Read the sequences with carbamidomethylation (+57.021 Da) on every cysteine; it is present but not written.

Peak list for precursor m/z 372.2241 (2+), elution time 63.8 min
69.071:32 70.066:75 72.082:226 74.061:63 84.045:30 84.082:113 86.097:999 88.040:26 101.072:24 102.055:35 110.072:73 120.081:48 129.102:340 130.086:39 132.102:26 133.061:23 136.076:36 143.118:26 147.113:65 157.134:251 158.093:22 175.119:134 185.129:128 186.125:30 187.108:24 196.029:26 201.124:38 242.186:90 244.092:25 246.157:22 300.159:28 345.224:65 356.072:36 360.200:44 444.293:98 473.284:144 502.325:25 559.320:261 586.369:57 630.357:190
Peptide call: IADVVAR (0.99)
Modifications: none; Elemental formula: C32H58N10O10; Cleavages seen: 6 of 6; Measured neutral mass: 742.434 Da
Marked peaks:
175.119  y1 +R
246.157  y2 +A
345.224  y3 +V
444.293  y4 +V
559.320  y5 +D
630.357  y6 +A
185.129  b2 +IA
300.159  b3 +D
158.093  y1-17
157.134  a2
72.082  immonium V
86.097  immonium L/I
88.040  immonium D

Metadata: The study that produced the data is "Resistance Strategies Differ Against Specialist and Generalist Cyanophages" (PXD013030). The sample: organism: Synechococcus; treatment: cyanophage infection. Protease for the digest: trypsin. The instrument in this experiment was Q Exactive; ions were fragmented by HCD.